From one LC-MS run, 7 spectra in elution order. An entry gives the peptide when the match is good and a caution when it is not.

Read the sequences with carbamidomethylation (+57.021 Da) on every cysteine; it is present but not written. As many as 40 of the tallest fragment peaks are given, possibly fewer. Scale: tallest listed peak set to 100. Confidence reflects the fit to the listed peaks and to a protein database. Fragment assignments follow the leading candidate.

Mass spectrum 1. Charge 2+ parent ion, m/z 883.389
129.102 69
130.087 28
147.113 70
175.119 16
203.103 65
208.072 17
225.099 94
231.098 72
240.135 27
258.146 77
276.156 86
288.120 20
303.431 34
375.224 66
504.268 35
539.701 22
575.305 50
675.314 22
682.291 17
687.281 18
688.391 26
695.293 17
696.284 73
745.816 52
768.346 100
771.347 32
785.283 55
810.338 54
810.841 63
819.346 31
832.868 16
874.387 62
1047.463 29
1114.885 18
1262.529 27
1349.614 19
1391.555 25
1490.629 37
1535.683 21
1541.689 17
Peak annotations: 147.113: y1, 276.156: y2, 375.224: y3, 504.268: y4, 819.346: y14^2, 1391.555: b12, 696.284: b12^2, 1490.629: b13, 745.816: b13^2, 810.338: b14^2, 129.102: y1-18, 130.087: y1-17, 258.146: y2-18, 687.281: b12-18^2, 874.387: precursor-18^2, 810.841: b14^2+i
Putative IDs:
* KRSEDESDAEDEVEK, good

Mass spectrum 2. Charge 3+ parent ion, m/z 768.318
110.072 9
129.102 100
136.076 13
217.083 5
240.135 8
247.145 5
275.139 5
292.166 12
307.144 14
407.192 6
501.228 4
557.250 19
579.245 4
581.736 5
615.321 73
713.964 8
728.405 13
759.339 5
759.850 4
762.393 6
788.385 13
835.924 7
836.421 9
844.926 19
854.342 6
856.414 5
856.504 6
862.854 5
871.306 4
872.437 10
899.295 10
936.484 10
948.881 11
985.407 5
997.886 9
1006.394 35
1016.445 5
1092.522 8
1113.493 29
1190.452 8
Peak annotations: 307.144: y2, 501.228: y4, 856.414: y7, 1016.445: y8, 1113.493: y9, 557.250: y9^2, 862.854: y14^2, 948.881: y16^2, 1006.394: y17^2, 713.964: y18^3, 292.166: b2, 407.192: b3, 579.245: b5, 1190.452: b10, 129.102: y1-18, 854.342: y14-17^2, 997.886: y17-17^2, 275.139: b2-17, 110.072: imm(H), 136.076: imm(Y)
Putative IDs:
* YKDGDQCEGHPCLNQGHCK, good

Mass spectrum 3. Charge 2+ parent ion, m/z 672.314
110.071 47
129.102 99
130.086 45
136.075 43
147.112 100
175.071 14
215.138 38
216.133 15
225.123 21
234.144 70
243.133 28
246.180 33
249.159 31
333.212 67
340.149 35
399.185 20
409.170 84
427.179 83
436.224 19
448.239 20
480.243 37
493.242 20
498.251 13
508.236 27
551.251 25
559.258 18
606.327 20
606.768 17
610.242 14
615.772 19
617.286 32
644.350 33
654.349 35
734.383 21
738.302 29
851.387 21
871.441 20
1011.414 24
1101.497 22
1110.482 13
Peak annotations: 147.112: y1, 234.144: y2, 333.212: y3, 493.242: y4, 606.327: y5, 734.383: y6, 871.441: y7, 436.224: y7^2, 1101.497: y9, 551.251: y9^2, 615.772: y10^2, 243.133: b2, 610.242: b5, 738.302: b6, 851.387: b7, 1011.414: b8, 1110.482: b9, 129.102: y1-18, 130.086: y1-17, 216.133: y2-18, 606.768: y10-18^2, 225.123: b2-18, 340.149: b3-18, 215.138: a2, 110.071: imm(H)
Putative IDs:
* LEDDHQLCVSK, firm

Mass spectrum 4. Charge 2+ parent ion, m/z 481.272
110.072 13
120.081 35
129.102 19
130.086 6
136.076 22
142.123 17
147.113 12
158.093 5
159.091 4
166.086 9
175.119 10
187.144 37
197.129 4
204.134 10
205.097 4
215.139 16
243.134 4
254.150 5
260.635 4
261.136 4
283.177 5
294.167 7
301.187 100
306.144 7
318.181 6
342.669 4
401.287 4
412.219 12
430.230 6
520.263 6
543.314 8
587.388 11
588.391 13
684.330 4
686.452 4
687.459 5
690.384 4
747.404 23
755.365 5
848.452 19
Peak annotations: 147.113: y1, 204.134: y2, 301.187: y3, 430.230: y4, 543.314: y5, 690.384: y6, 747.404: y7, 848.452: y8, 215.139: b2, 129.102: y1-18, 130.086: y1-17, 283.177: y3-18, 412.219: y4-18, 197.129: b2-18, 254.150: b3-18, 187.144: a2, 205.097: internal-GF, 243.134: internal-LE, 306.144: internal-TGF, 318.181: internal-GFL, 120.081: imm(F)
Putative IDs:
* ITGFLEPGK, firm
Looks chimeric with: RHPEYAVSVLLR (3+), giving 175.119: y1, 294.167: b2, 401.287: y3, 520.263: b4, 587.388: y5, 686.452: y6

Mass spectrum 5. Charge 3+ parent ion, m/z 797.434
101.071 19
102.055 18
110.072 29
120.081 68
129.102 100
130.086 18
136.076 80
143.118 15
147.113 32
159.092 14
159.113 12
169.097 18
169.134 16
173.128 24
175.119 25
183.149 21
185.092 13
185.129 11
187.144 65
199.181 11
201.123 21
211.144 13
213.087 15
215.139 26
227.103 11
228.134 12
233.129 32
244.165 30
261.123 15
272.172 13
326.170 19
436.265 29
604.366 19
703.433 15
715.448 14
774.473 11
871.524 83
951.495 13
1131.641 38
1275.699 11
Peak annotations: 147.113: y1, 604.366: y6, 703.433: y7, 774.473: y8, 871.524: y9, 436.265: y9^2, 1131.641: y11, 1275.699: y13, 215.139: b2, 129.102: y1-18, 130.086: y1-17, 187.144: a2, 169.097: internal-PA, 173.128: internal-IS-28, 185.092: internal-SP, 201.123: internal-IS, 228.134: internal-VQ, 233.129: internal-PY-28, 261.123: internal-PY, 101.071: imm(Q), 102.055: imm(E), 136.076: imm(Y)
Putative IDs:
* TISEVQLSVSAGSPYPAVGSLTVK, good

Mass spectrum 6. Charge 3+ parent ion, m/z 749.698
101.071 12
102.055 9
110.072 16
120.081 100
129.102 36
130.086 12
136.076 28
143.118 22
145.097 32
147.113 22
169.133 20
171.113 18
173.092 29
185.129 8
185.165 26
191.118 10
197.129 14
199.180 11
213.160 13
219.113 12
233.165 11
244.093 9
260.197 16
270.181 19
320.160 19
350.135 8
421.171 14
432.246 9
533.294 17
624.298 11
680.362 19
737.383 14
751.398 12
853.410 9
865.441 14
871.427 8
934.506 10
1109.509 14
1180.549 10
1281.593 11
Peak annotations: 147.113: y1, 260.197: y2, 432.246: y4, 533.294: y5, 680.362: y6, 751.398: y7, 865.441: y8, 1109.509: y10, 1180.549: y11, 1281.593: y12, 173.092: b2, 320.160: b3, 853.410: b8, 129.102: y1-18, 130.086: y1-17, 145.097: a2, 185.129: internal-AI, 191.118: internal-AF-28, 219.113: internal-AF, 244.093: internal-EN, 350.135: internal-SDF, 421.171: internal-SDFA, 102.055: imm(E), 120.081: imm(F)
Putative IDs:
* TAFISDFAITADENAFTGDIK, firm

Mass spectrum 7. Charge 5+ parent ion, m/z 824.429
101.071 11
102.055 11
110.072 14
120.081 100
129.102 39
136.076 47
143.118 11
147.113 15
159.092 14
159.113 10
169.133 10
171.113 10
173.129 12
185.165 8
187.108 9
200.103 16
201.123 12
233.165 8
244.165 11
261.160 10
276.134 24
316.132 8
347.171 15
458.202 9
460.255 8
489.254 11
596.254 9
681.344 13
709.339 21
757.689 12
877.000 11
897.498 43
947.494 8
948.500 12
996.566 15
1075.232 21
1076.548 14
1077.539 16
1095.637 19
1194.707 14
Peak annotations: 147.113: y1, 897.498: y8, 996.566: y9, 1095.637: y10, 1194.707: y11, 877.000: y17^2, 276.134: b3, 460.255: b5, 129.102: y1-18, 101.071: a2, 143.118: internal-GI-28, 171.113: internal-GI, 173.129: internal-IS-28, 201.123: internal-IS, 233.165: internal-FL-28, 261.160: internal-FL, 102.055: imm(E), 110.072: imm(H), 120.081: imm(F), 136.076: imm(Y)
Putative IDs:
* GAFLAASDQELDCDVLRLEYVGGISMLVVVPHKLSGMK, tentative

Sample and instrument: Digestion of the proteins employed trypsin. Instrument of acquisition: Q Exactive HF-X.